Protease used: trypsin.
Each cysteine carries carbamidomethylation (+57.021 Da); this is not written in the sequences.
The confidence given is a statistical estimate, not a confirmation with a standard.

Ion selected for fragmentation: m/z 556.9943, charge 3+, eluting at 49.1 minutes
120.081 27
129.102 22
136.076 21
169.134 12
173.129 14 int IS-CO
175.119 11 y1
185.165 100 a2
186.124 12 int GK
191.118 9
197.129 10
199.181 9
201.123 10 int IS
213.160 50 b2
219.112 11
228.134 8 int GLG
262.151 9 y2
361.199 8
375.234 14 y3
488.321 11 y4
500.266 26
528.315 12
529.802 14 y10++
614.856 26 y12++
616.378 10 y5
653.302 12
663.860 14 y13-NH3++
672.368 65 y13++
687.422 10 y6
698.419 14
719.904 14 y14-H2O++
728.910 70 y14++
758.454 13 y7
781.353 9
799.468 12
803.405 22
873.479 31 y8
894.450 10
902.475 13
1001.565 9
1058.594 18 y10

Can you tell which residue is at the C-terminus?
Arginine (R).

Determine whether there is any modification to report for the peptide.
Yes. Present: deamidation on N4.

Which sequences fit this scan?
VILN[Deamidated]GLGKDAAQIISR
Conf.: secure

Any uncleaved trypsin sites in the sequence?
1 missed: after K8.

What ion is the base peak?
Peak m/z 185.165 -> a2: the first 2 residues (VI), charge 1+, minus CO.

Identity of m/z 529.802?
Ion y10++ is the peak at m/z 529.802: the last 10 residues (GKDAAQIISR), charge 2+.

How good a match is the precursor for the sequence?
The error is +2.4 ppm relative to the theoretical m/z of 556.9929.